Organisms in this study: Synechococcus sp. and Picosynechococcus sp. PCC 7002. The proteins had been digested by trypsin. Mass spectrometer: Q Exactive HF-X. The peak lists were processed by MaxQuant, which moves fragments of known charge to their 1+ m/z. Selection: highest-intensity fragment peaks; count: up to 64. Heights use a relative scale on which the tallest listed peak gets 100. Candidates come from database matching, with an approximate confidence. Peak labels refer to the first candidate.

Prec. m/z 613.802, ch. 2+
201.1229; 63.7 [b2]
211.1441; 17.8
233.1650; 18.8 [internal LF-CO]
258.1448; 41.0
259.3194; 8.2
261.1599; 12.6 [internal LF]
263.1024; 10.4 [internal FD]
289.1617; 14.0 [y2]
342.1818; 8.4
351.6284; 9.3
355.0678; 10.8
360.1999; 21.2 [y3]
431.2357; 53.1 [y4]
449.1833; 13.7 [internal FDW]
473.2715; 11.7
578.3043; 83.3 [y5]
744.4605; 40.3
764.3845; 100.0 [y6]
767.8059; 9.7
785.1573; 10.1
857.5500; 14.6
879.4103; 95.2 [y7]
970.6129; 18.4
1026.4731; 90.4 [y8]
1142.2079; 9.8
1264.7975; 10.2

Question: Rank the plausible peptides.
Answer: SLFDWFAANR
Conf.: 0.99

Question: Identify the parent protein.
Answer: Acetyl-coenzyme A carboxylase carboxyl transferase subunit beta (accD, B1XKV6, Picosynechococcus sp.), residues 2 to 11.

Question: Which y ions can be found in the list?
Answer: y2, y3, y4, y5, y6, y7 and y8.